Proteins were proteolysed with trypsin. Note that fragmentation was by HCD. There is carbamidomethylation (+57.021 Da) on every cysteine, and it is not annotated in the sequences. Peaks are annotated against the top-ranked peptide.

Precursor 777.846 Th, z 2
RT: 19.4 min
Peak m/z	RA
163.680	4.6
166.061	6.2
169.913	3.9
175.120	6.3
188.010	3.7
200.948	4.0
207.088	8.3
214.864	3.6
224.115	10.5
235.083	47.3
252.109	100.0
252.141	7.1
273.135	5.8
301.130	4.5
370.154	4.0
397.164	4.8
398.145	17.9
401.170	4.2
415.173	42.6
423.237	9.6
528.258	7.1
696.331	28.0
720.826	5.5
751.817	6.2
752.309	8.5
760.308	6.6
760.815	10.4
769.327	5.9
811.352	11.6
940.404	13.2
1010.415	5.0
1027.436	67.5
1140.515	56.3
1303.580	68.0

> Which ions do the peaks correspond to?
y1: 175.120
a2: 224.115
b2-NH3: 235.083
b2: 252.109
int HY-CO: 273.135
int HY: 301.130
b3-H2O: 397.164
b3-NH3: 398.145
b3: 415.173
y3: 423.237
b4: 528.258
y6: 696.331
y12++: 720.826
parent-NH3++: 769.327
y7: 811.352
y8: 940.404
y9-NH3: 1010.415
y9: 1027.436
y10: 1140.515
y11: 1303.580

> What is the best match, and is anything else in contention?
NHYISEDSGETFR
Probability correct: 99%

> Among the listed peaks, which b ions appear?
b2, b3 and b4.